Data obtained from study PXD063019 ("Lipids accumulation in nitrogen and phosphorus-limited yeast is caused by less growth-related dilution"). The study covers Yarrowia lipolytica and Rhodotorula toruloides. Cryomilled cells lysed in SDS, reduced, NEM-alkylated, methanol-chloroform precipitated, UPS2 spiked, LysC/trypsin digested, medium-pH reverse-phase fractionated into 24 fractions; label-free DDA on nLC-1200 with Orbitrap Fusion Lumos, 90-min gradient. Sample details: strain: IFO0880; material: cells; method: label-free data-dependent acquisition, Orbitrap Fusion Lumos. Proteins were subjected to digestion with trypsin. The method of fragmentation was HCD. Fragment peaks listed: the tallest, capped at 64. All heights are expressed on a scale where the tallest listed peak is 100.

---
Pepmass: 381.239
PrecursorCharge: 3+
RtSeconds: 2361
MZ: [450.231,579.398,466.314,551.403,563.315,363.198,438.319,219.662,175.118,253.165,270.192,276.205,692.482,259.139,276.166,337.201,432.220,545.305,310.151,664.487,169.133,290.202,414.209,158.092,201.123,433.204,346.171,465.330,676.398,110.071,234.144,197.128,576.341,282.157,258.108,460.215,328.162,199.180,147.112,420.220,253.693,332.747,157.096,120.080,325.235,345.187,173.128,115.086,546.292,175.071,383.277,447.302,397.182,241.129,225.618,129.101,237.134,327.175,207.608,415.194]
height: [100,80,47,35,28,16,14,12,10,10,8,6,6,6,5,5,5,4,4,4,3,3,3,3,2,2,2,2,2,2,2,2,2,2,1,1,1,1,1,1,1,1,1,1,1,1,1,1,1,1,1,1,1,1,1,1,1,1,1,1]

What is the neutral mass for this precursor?
1140.695 Da [(m/z − 1.00728) × 3].

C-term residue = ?
R, arginine.

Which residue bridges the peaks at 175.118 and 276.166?
The separation is 101.048, consistent with threonine (T) at residue mass 101.048.

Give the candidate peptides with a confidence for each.
LRPVLISSTR - 0.99

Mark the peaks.
158.092 = y1-NH3; 169.133 = internal PV-CO; 173.128 = internal IS-CO; 175.071 = internal SS; 175.118 = y1; 197.128 = internal PV; 201.123 = internal IS; 225.618 = y4^2; 253.165 = b2-NH3; 259.139 = y2-NH3; 270.192 = b2; 276.166 = y2; 282.157 = y5^2; 290.202 = b5^2; 345.187 = y3-H2O; 346.171 = y3-NH3; 363.198 = y3; 432.220 = y4-H2O; 433.204 = y4-NH3; 438.319 = a4; 450.231 = y4; 466.314 = b4; 545.305 = y5-H2O; 546.292 = y5-NH3; 551.403 = a5; 563.315 = y5; 579.398 = b5; 664.487 = a6; 676.398 = y6; 692.482 = b6

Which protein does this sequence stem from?
Mitochondrial fission process protein 1 (RHTO0S_04e10748g, A0A061AQD8, Rhodotorula toruloides), residues 43 to 52 (shared; other genes: 1).

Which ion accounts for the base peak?
m/z 450.231 = y4; the last 4 residues (SSTR), charge 1+.

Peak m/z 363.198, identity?
The signal at m/z 363.198 corresponds to y3, namely the last 3 residues (STR), charge 1+.